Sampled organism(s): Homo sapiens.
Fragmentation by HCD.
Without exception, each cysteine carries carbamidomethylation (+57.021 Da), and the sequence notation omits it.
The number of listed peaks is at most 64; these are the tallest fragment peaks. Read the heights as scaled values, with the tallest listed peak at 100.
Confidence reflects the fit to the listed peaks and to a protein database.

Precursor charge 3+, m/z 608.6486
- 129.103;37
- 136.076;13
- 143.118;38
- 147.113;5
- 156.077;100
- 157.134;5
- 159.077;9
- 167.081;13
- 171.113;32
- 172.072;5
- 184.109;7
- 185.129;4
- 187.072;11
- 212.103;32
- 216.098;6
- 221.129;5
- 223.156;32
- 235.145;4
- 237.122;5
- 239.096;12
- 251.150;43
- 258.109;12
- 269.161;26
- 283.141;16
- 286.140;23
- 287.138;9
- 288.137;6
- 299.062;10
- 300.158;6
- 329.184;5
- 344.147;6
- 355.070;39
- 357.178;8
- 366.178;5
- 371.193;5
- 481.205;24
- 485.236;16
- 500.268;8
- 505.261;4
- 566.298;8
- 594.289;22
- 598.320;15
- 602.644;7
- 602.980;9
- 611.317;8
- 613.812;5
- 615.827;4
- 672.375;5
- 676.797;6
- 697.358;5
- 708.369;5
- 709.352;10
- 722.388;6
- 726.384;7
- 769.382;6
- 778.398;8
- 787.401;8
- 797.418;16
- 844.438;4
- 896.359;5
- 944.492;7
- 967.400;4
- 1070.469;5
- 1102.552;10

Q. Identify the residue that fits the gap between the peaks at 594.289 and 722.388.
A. Observed 128.099, residue mass 128.095, matched to lysine (K).

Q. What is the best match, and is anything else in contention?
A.
  HLDDLKGTFAQLSELH: 0.99

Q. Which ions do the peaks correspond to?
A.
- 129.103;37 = unassigned
- 136.076;13 = unassigned
- 143.118;38 = unassigned
- 147.113;5 = unassigned
- 156.077;100 = y1
- 157.134;5 = unassigned
- 159.077;9 = internal GT
- 167.081;13 = unassigned
- 171.113;32 = unassigned
- 172.072;5 = unassigned
- 184.109;7 = unassigned
- 185.129;4 = unassigned
- 187.072;11 = unassigned
- 212.103;32 = unassigned
- 216.098;6 = unassigned
- 221.129;5 = unassigned
- 223.156;32 = a2
- 235.145;4 = unassigned
- 237.122;5 = unassigned
- 239.096;12 = unassigned
- 251.150;43 = b2
- 258.109;12 = unassigned
- 269.161;26 = y2
- 283.141;16 = unassigned
- 286.140;23 = unassigned
- 287.138;9 = unassigned
- 288.137;6 = unassigned
- 299.062;10 = unassigned
- 300.158;6 = unassigned
- 329.184;5 = internal QLS
- 344.147;6 = internal LDD
- 355.070;39 = unassigned
- 357.178;8 = unassigned
- 366.178;5 = b3
- 371.193;5 = unassigned
- 481.205;24 = b4
- 485.236;16 = y4
- 500.268;8 = unassigned
- 505.261;4 = b9-H2O 2+
- 566.298;8 = a5
- 594.289;22 = b5
- 598.320;15 = y5
- 602.644;7 = precursor-H2O 3+
- 602.980;9 = precursor-NH3 3+
- 611.317;8 = unassigned
- 613.812;5 = b11 2+
- 615.827;4 = y11 2+
- 672.375;5 = y12 2+
- 676.797;6 = unassigned
- 697.358;5 = unassigned
- 708.369;5 = y6-H2O
- 709.352;10 = y6-NH3
- 722.388;6 = b6
- 726.384;7 = y6
- 769.382;6 = b14-H2O 2+
- 778.398;8 = b14 2+
- 787.401;8 = y14 2+
- 797.418;16 = y7
- 844.438;4 = unassigned
- 896.359;5 = unassigned
- 944.492;7 = y8
- 967.400;4 = unassigned
- 1070.469;5 = unassigned
- 1102.552;10 = y10